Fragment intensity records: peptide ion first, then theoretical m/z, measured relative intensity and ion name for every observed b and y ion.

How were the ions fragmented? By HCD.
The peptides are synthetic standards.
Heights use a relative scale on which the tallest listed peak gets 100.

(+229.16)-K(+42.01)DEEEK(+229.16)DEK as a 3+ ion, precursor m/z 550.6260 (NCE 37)
(147.113 12) [y1];(276.155 17) [y2];(391.182 4) [y3];
(400.276 8) [b1];(439.245 4) [y5++];(515.303 20) [b2];
(568.288 5) [y7++];(630.348 14) [b6++];(644.345 11) [b3];
(687.861 100) [b7++];(752.383 26) [b8++];(773.388 10) [b4];
(902.430 3) [b5]

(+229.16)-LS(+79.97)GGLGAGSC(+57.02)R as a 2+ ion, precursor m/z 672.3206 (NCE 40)
(175.119 100) [y1];(335.150 8) [y2];(343.254 52) [b1];
(479.203 7) [y4];(550.240 9) [y5];(607.262 18) [y6];
(624.296 7) [b4];(777.367 9) [y8];(794.401 6) [b6];
(834.389 34) [y9]

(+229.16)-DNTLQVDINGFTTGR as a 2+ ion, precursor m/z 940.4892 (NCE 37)
(175.119 27) [y1];(232.140 11) [y2];(333.188 11) [y3];
(345.197 59) [b1];(434.236 11) [y4];(459.240 34) [b2];
(560.288 56) [b3];(581.304 6) [y5];(638.326 16) [y6];
(673.372 46) [b4];(752.369 16) [y7];(801.430 59) [b5];
(865.453 100) [y8];(900.499 21) [b6];(980.480 24) [y9];
(1015.526 62) [b7];(1079.548 18) [y10];(1128.610 8) [b8];
(1207.607 17) [y11];(1242.653 5) [b9];(1299.674 5) [b10];
(1320.691 13) [y12];(1421.738 7) [y13];(1446.743 1) [b11];
(1535.781 15) [y14]

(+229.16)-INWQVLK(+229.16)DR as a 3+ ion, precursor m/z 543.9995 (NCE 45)
(175.119 100) [y1];(290.146 6) [y2];(324.206 2) [y3++];
(343.254 38) [b1];(380.748 3) [y4++];(457.297 77) [b2];
(643.377 27) [b3];(644.372 20) [y8++];(647.404 5) [y3];
(728.440 10) [b8++];(760.488 9) [y4];(771.435 29) [b4];
(859.556 10) [y5];(870.503 13) [b5];(983.588 4) [b6];
(987.615 9) [y6];(1173.694 5) [y7];(1287.737 5) [y8]

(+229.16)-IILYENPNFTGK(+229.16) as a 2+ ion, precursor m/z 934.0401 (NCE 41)
(343.254 100) [b1];(376.276 15) [y1];(433.297 30) [y2];
(456.338 78) [b2];(534.345 23) [y3];(569.422 52) [b3];
(681.413 13) [y4];(732.486 17) [b4];(795.456 5) [y5];
(861.528 16) [b5];(892.509 28) [y6];(975.571 8) [b6];
(1006.552 5) [y7];(1135.594 2) [y8];(1298.658 2) [y9]

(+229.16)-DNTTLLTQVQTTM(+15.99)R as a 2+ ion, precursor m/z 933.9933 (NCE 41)
(175.119 53) [y1];(345.197 71) [b1];(423.202 1) [y3];
(440.221 3) [y7++];(459.240 37) [b2];(524.250 1) [y4];
(560.288 37) [b3];(661.335 82) [b4];(774.419 100) [b5];
(887.504 55) [b6];(988.551 24) [b7];(1116.610 20) [b8];
(1215.678 11) [b9];(1343.737 2) [b10]

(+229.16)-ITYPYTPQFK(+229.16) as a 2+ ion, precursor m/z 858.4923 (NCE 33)
(343.254 83) [b1];(376.276 36) [y1];(425.255 2) [y5++];
(444.302 84) [b2];(523.344 26) [y2];(555.313 5) [y7++];
(607.365 82) [b3];(636.845 3) [y8++];(651.403 4) [y3];
(704.418 4) [b4];(748.456 100) [y4];(867.481 14) [b5];
(968.529 23) [b6];(1012.567 6) [y6];(1065.582 2) [b7];
(1109.619 62) [y7];(1193.640 3) [b8];(1272.683 9) [y8];
(1340.709 2) [b9];(1373.730 13) [y9]

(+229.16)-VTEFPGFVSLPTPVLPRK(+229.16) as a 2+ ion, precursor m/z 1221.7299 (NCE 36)
(329.239 36) [b1];(376.276 17) [y1];(430.286 21) [b2];
(559.329 100) [b3];(629.430 16) [y3];(668.929 1) [y10++];
(706.397 69) [b4];(742.514 6) [y4];(803.450 5) [b5];
(860.472 9) [b6];(869.035 16) [y14++];(938.635 14) [y6];
(942.569 7) [y15++];(1007.090 1) [y16++];(1007.540 20) [b7];
(1034.096 3) [b17++];(1039.682 4) [y7];(1057.614 5) [y17++];
(1106.608 15) [b8];(1136.735 58) [y8];(1193.640 15) [b9];
(1249.819 10) [y9];(1306.724 12) [b10];(1336.851 24) [y10];
(1435.920 11) [y11];(1504.825 2) [b12];(1582.988 4) [y12];
(1640.010 6) [y13];(1737.062 49) [y14];(1884.131 8) [y15]

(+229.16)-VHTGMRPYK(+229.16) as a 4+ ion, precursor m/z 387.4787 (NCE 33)
(233.652 33) [b2++];(284.176 7) [b3++];(312.687 6) [b4++];
(318.700 10) [y3++];(329.239 100) [b1];(336.859 7) [b7+++];
(376.276 46) [y1];(378.207 3) [b5++];(391.213 28) [b8+++];
(396.750 4) [y4++];(406.892 3) [y8+++];(462.270 16) [y5++];
(466.298 25) [b2];(490.781 94) [y6++];(504.784 1) [b7++];
(539.339 15) [y2];(541.305 63) [y7++];(586.316 3) [b8++];
(609.834 2) [y8++];(636.392 35) [y3]

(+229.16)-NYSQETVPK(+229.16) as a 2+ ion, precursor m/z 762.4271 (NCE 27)
(344.213 8) [b1];(376.276 7) [y1];(473.328 100) [y2];
(507.276 14) [b2];(572.397 7) [y3];(594.308 7) [b3];
(673.445 9) [y4];(722.367 7) [b4];(802.487 4) [y5];
(851.410 11) [b5];(930.546 5) [y6];(952.457 14) [b6];
(1017.578 7) [y7];(1051.526 38) [b7]

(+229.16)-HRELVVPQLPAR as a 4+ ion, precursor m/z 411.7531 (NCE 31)
(172.108 13) [y3++];(175.119 21) [y1];(246.156 8) [y2];
(326.690 3) [b3++];(341.206 2) [y6++];(343.209 72) [y3];
(383.232 9) [b4++];(432.766 41) [b5++];(456.293 16) [y4];
(482.301 100) [b6++];(523.330 1) [b2];(530.827 12) [b7++];
(584.352 3) [y5];(594.856 45) [b8++];(681.404 2) [y6];
(765.457 1) [b4];(864.525 8) [b5];(963.594 9) [b6]

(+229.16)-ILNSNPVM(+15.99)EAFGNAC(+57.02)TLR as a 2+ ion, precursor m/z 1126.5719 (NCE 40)
(175.119 32) [y1];(288.203 11) [y2];(343.254 100) [b1];
(389.251 6) [y3];(456.338 48) [b2];(549.281 6) [y4];
(570.381 51) [b3];(620.318 8) [y5];(657.413 29) [b4];
(734.361 3) [y6];(771.456 69) [b5];(791.383 15) [y7];
(798.369 2) [y14++];(868.509 8) [b6];(938.451 12) [y8];
(967.577 13) [b7];(1009.488 33) [y9];(1138.531 16) [y10]